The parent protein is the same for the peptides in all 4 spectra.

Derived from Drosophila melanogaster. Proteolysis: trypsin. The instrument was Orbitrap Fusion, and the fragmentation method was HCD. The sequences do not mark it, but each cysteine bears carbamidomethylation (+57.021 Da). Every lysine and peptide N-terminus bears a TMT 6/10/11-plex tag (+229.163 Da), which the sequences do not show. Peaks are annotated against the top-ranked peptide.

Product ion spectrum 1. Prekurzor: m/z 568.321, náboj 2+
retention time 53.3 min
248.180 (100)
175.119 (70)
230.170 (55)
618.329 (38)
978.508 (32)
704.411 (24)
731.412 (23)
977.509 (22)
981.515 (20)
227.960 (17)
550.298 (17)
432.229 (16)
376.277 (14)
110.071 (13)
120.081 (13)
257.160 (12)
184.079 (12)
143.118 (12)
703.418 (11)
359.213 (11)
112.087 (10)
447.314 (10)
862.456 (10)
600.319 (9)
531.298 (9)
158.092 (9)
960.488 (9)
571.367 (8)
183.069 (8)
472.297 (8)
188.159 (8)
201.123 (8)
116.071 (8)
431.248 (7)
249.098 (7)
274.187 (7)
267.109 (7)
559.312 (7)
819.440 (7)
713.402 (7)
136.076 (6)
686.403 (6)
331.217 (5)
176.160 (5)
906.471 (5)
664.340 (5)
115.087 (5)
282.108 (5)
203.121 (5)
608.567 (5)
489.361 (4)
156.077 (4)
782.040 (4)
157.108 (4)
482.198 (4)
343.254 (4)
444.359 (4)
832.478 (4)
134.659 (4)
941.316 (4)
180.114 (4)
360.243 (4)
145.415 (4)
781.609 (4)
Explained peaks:
175.119 → y1
274.187 → y2
704.411 → y6
819.440 → y7
432.229 → b2
531.298 → b3
618.329 → b4
731.412 → b5
862.456 → b6
157.108 → y1-H2O
158.092 → y1-NH3
257.160 → y2-NH3
686.403 → y6-H2O
600.319 → b4-H2O
713.402 → b5-H2O
703.418 → a5
559.312 → p-H2O^2+
112.087 → imm(R-NH3)
230.170 → tag ion
Leading candidate: SDVSLMVR
Estimated probability: 99%

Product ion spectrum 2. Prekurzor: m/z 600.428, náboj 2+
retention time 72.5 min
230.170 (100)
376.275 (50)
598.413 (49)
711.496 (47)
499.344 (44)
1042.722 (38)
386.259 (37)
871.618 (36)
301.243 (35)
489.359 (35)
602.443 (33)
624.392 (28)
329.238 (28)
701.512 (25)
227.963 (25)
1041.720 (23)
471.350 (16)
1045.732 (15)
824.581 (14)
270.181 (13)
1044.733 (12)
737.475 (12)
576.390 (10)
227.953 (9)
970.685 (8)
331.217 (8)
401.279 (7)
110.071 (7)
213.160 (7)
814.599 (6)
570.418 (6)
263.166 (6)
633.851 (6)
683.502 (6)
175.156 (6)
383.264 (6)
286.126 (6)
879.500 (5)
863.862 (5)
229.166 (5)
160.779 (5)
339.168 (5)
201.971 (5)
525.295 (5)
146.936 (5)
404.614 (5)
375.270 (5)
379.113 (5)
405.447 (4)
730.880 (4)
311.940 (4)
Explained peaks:
376.275 → y1
489.359 → y2
602.443 → y3
701.512 → y4
814.599 → y5
871.618 → y6
329.238 → b1
386.259 → b2
499.344 → b3
598.413 → b4
711.496 → b5
824.581 → b6
683.502 → y4-H2O
301.243 → a1
471.350 → a3
570.418 → a4
213.160 → internal IV
270.181 → internal GIV
383.264 → internal GIVL
230.170 → tag ion
Leading candidate: VGIVLIK
Estimated probability: 99%

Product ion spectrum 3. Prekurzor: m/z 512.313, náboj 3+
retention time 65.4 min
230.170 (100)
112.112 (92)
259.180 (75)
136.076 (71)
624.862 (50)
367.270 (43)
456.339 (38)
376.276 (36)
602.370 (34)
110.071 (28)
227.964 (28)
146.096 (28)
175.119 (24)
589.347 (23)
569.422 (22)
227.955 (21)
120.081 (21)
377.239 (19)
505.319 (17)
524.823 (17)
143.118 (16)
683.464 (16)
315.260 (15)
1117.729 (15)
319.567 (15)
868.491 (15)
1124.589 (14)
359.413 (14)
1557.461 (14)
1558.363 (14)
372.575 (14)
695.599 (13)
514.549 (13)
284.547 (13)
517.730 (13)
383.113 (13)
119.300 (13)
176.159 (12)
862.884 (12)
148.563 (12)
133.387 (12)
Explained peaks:
376.276 → y1
505.319 → y2
602.370 → y3
456.339 → b2
569.422 → b3
683.464 → b4
315.260 → a1
136.076 → imm(Y)
230.170 → tag ion
Leading candidate: ILINSYPEK
Estimated probability: 99%

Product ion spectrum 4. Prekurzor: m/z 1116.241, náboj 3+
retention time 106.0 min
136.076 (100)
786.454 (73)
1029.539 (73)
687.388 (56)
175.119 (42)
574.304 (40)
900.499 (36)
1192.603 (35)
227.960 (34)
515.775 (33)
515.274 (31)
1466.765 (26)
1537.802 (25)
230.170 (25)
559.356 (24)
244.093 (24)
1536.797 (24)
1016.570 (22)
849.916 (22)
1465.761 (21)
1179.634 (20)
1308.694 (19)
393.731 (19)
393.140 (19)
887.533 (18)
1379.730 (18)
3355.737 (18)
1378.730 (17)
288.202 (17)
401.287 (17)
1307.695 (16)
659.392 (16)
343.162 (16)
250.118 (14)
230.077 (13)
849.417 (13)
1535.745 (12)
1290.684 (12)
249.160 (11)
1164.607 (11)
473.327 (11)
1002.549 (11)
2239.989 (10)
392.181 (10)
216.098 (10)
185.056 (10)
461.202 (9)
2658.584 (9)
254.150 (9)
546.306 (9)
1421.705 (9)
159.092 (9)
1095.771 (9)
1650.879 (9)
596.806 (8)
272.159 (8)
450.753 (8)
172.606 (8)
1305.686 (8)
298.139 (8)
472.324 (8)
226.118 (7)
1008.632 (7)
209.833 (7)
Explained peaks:
175.119 → y1
288.202 → y2
401.287 → y3
472.324 → y4
559.356 → y5
887.533 → y8
1016.570 → y9
1179.634 → y10
1307.695 → y11
1378.730 → y12
1465.761 → y13
1536.797 → y14
574.304 → b3
687.388 → b4
786.454 → b5
900.499 → b6
1029.539 → b7
1192.603 → b8
1305.686 → b9
546.306 → a3
659.392 → a4
1164.607 → a8
216.098 → internal NT
230.077 → internal DN
244.093 → internal NE
254.150 → internal IAS-H2O
272.159 → internal IAS
343.162 → internal VNE
392.181 → internal YID
393.140 → internal DNY
136.076 → imm(Y)
230.170 → tag ion
1308.694 → y11 iso1
1379.730 → y12 iso1
1466.765 → y13 iso1
1537.802 → y14 iso1
Leading candidate: TNEIVNEYIDNYIASAQYENTISALIR
Estimated probability: 99%

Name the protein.
Lethal (3) 80Fj, isoform A (l(3)80Fj, Q7PLL6).